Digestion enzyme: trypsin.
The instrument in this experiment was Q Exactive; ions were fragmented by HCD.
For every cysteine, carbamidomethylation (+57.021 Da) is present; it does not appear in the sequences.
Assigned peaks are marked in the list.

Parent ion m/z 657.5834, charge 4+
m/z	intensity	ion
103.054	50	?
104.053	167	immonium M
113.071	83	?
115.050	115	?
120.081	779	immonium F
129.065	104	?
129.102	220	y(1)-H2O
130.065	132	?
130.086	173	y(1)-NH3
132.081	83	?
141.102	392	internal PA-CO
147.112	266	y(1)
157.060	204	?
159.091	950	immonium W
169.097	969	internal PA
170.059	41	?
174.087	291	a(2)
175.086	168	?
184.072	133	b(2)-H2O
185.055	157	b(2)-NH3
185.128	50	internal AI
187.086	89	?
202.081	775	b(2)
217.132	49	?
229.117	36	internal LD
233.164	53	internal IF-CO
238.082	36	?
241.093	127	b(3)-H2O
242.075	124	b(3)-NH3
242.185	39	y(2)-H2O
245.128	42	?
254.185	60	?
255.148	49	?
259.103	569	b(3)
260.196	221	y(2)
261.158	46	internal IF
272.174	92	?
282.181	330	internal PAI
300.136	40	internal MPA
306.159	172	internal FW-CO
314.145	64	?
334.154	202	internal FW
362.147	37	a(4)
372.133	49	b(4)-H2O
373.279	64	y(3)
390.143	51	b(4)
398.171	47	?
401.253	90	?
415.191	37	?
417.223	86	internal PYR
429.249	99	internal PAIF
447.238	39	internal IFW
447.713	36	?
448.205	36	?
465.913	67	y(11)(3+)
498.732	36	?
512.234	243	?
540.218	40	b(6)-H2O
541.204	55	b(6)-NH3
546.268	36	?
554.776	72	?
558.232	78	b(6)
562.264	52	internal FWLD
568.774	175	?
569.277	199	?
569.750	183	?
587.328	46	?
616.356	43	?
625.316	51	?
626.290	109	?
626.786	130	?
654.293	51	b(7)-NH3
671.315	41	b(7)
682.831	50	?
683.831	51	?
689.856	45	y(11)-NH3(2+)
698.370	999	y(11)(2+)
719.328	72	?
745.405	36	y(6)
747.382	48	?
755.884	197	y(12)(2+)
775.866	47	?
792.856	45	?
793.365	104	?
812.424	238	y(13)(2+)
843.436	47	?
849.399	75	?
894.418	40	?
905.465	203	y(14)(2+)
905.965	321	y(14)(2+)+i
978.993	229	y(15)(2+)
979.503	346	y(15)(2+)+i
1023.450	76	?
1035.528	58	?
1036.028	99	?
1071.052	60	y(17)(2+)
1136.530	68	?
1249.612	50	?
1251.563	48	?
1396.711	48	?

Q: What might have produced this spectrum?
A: {"NSGMPAIFWLDPYRPHENELIK": 0.99}

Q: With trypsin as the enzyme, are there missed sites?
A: Zero missed sites.

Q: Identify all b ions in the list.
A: b2, b3, b4, b6 and b7.

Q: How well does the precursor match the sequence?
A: The m/z should be 657.5823 in theory, so the error is +1.6 ppm.